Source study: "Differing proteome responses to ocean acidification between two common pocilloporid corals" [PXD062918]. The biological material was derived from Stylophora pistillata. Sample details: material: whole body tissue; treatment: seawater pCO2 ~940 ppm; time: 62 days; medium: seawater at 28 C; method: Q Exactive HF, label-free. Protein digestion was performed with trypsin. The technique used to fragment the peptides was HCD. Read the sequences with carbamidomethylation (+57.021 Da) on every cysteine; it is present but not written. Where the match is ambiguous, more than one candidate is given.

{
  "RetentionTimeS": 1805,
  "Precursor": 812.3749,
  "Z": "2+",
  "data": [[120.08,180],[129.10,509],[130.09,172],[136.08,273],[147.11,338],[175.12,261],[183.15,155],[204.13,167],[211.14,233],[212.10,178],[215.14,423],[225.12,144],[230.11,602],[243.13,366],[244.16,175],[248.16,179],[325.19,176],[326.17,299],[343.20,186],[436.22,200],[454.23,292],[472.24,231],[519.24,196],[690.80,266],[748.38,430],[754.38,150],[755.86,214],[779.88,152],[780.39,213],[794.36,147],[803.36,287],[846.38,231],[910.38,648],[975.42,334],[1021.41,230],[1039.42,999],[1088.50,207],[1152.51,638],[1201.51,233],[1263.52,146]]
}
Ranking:
#1 ELTQIEGDM[Oxidation]DDITK (99%)
Modified residues: oxidation on M9; Formula: C66H110N16O29S; Mass error: +0.4 ppm; Bonds covered: 7 of 13; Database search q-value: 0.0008; Observed mass: 1622.735 Da
Assigned peaks:
m/z 129.10: y1-H2O+
m/z 130.09: y1-NH3+
m/z 147.11: y1+
m/z 212.10: int(TQ-H2O)
m/z 215.14: a2+
m/z 225.12: b2-H2O+
m/z 230.11: int(TQ)
m/z 243.13: b2+
m/z 248.16: y2+
m/z 325.19: int(LTQ-H2O)
m/z 326.17: b3-H2O+
m/z 343.20: int(LTQ)
m/z 454.23: b4-H2O+
m/z 472.24: b4+
m/z 803.36: parent-H2O++
m/z 910.38: y8+
m/z 1021.41: y9-H2O+
m/z 1039.42: y9+
m/z 1088.50: y10-CH4SO+
m/z 1152.51: y10+
m/z 1263.52: b11+